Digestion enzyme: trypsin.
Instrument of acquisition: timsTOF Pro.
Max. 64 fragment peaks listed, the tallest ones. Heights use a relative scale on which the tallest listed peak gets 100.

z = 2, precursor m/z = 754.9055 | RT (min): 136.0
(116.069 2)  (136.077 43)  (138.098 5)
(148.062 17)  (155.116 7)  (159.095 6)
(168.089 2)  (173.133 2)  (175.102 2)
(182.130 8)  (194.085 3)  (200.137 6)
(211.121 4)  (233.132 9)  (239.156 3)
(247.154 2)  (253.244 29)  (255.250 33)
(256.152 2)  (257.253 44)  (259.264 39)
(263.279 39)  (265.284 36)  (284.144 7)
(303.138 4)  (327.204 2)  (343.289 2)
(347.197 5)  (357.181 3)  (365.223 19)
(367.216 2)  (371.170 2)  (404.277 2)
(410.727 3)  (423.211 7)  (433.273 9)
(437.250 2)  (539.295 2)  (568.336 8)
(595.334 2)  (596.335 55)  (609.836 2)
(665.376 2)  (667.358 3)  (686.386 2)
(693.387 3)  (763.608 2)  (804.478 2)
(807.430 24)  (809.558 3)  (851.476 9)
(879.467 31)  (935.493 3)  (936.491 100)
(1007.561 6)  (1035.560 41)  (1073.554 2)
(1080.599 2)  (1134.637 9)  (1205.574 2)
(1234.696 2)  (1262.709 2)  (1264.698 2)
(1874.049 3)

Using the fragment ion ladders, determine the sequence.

Precursor neutral mass is 1507.796 Da (m/z 754.9055, charge state 2+).

b ladder, starting at 1.007 for a proton, read from the N-terminus:
b1 433.273: +432.266 = Q with the terminal +304.21
b2 596.335: +163.062 = Y
b3 693.387: +97.052 = P
b4 879.467: +186.080 = W
b5 936.491: +57.024 = G
b6 1035.560: +99.069 = V
b7 1134.637: +99.077 = V
b8 1262.709: +128.072 = Q
Subtract the last b ion from the whole peptide (MH+, less water): 228.08 = tentatively M + P, or N + N, order unknown

That gives [TMTpro]-QYPWGVVQ[228.08]; these steps do not settle the rest.

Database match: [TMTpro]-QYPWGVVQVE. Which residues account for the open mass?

228.08 = VE (calculated 228.111)
Total: 1507.800 Da calculated, 1507.796 Da from the precursor.

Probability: 0.99
Fragment ions: 136.077 [imm. Y], 148.062 [y1], 327.204 [int VVQ], 357.181 [y3-H2O], 433.273 [b1], 539.295 [int PWGVV], 568.336 [a2], 596.335 [b2], 667.358 [int PWGVVQ], 693.387 [b3], 851.476 [a4], 879.467 [b4], 936.491 [b5], 1007.561 [a6], 1035.560 [b6], 1134.637 [b7], 1234.696 [a8], 1262.709 [b8]